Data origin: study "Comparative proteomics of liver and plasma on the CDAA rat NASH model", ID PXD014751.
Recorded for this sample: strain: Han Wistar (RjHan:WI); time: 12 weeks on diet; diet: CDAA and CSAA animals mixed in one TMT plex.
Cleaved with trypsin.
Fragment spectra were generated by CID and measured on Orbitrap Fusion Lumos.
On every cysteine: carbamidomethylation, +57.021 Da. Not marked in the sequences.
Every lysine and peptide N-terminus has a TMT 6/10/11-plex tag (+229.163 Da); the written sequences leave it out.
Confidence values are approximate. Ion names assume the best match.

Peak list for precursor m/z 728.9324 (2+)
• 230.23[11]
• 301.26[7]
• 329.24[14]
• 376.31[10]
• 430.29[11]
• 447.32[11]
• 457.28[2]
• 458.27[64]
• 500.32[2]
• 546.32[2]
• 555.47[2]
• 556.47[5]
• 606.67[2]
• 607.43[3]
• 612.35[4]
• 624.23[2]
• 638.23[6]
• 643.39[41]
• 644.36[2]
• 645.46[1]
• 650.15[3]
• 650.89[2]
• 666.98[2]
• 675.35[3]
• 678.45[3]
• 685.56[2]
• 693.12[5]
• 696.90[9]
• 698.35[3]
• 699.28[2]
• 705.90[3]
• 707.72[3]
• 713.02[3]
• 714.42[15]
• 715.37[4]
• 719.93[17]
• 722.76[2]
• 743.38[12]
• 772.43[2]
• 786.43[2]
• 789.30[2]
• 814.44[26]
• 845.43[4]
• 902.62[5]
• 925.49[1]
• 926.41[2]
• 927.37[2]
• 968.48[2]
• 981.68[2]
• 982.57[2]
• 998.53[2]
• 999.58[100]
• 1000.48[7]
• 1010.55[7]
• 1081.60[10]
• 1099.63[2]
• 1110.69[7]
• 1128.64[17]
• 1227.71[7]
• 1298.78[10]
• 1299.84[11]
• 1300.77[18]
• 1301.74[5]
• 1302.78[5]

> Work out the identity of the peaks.
329.24: b1
430.29: a2
447.32: y2
458.27: b2
612.35: b4
719.93: precursor-H2O(2+)
743.38: b5
786.43: a6
814.44: b6
982.57: y8-NH3
999.58: y8
1010.55: b8
1081.60: b9
1128.64: y9

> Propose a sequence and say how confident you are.
VEPGMAPVAK
ID confidence: confident, 99%

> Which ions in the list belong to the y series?
y2, y8 and y9.

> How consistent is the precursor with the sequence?
The calculated m/z is 728.9335, so the error is -1.6 ppm.

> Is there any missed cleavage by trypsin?
Missed sites: 0.

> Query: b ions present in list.
b1, b2, b4, b5, b6, b8 and b9.